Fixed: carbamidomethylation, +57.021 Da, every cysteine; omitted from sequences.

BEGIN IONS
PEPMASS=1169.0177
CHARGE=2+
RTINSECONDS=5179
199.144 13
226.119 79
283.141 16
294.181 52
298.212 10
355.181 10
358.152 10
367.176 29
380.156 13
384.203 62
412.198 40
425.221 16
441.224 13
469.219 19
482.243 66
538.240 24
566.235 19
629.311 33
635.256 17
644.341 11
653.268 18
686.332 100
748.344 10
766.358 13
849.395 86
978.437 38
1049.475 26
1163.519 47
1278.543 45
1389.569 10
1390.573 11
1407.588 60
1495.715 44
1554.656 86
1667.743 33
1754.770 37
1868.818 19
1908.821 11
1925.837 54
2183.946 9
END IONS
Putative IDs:
* GPAWGNSLFEDNAEYGFGMFK	very strong
Mods: none
Molecular formula: C108H145N25O32S
Calculated monoisotopic mass: 2336.0208 Da
Error: +0.0 ppm
Bond coverage: 17 of 20
Taxon: Entamoeba histolytica
Peak annotations: 294.181 -> y2, 425.221 -> y3, 482.243 -> y4, 629.311 -> y5, 686.332 -> y6, 849.395 -> y7, 978.437 -> y8, 1049.475 -> y9, 1163.519 -> y10, 1278.543 -> y11, 1407.588 -> y12, 1554.656 -> y13, 1667.743 -> y14, 1754.770 -> y15, 1868.818 -> y16, 1925.837 -> y17, 226.119 -> b3, 412.198 -> b4, 469.219 -> b5, 1389.569 -> y12-H2O, 1390.573 -> y12-NH3, 1908.821 -> y17-NH3, 566.235 -> b6-NH3, 653.268 -> b7-NH3, 766.358 -> b8-NH3, 384.203 -> a4, 441.224 -> a5, 358.152 -> int(WGN)

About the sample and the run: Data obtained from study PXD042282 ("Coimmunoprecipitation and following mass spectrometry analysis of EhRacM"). This one is from Entamoeba histolytica HM-1:IMSS. Sample conditions: strain: HM-1:IMSS; material: trophozoites; genotype: empty vector (pEhEx-HA mock); treatment: DSP crosslinking; medium: BIS medium; extract: anti-HA co-immunoprecipitation eluate. Proteins were cut into peptides with trypsin. These spectra were measured on Orbitrap Fusion Lumos.